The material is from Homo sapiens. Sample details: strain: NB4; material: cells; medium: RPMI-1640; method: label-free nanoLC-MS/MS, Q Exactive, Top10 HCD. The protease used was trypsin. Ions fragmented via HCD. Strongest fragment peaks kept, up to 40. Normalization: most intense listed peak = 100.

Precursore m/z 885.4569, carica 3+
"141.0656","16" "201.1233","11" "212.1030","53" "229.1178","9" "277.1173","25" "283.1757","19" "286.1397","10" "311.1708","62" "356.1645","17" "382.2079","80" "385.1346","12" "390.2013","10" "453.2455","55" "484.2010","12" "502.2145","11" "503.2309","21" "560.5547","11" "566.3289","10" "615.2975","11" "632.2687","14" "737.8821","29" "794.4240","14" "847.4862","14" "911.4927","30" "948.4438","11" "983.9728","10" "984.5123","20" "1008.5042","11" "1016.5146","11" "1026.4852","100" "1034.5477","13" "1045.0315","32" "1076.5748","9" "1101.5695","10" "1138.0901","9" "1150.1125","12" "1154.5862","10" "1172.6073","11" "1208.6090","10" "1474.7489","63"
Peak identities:
847.49	y(8)
1474.75	y(13)
737.88	y(13)++
794.42	y(14)++ +L
1016.51	y(18)++
1045.03	y(19)++ +G
1101.57	y(20)++ +L
1172.61	y(22)++ +AA
141.07	b(1) +(+43.01)-P
212.10	b(2) +A
311.17	b(3) +V
382.21	b(4) +A
453.25	b(5) +A
566.33	b(6) +L
283.18	a(3)
201.12	int(LS)
229.12	int(DL)
286.14	int(LGD)
Plausible peptides:
1. (+43.01)-PAVAALGDLTDLPTYEHIQTALSSK (strong, 90%)
Chemical formula: C117H188N30O40; Calculated monoisotopic mass: 2653.3599 Da; Precursor mass error: -4.2 ppm; Bonds covered: 10 of 24; Source protein: Mitochondrial-processing peptidase subunit alpha (PMPCA, Q10713); Taxon: Homo sapiens; Neutral mass: 2653.349 Da